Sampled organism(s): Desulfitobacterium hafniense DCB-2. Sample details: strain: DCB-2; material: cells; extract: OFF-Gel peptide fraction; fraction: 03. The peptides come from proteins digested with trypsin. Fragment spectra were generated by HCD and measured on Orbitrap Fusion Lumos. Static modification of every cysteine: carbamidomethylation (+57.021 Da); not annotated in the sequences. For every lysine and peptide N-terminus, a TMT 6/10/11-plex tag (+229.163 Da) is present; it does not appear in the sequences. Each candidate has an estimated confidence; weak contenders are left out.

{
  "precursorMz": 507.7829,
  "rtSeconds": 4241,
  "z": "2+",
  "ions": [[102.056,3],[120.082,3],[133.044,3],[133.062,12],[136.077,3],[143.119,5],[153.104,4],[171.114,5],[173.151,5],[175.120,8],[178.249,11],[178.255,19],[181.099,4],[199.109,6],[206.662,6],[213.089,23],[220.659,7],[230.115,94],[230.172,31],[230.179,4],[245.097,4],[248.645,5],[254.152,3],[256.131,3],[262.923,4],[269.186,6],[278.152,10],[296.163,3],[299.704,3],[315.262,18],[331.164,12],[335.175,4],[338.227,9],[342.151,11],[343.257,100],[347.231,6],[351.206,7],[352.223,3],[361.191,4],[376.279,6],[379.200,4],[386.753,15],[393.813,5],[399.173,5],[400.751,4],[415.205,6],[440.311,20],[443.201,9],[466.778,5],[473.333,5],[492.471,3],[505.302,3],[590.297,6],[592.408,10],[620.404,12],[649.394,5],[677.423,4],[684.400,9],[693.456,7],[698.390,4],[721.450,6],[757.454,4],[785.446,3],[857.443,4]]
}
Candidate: LPPM(+15.99)TPN (95%)
PTMs: oxidation on M4; Chemical formula: C42[13C]4H76N9[15N]O13S; Calculated monoisotopic mass: 1013.5419 Da; Intensity explained: 60%; Bonds covered: 5 of 6; Species: Desulfitobacterium hafniense; Stretches of unproven order: P3-M4
What each peak is: 133.062 (y1), 171.114 (int TP-CO), 181.099 (int TP-H2O), 199.109 (int TP), 213.089 (y2-NH3), 230.115 (y2), 230.172 (whole tag), 245.097 (int PM(+15.99)), 315.262 (a1), 331.164 (y3), 342.151 (int PPM(+15.99)), 343.257 (b1), 440.311 (b2), 443.201 (int PPM(+15.99)T), 620.404 (b4-CH4SO), 684.400 (b4), 721.450 (b5-CH4SO), 757.454 (a5), 785.446 (b5)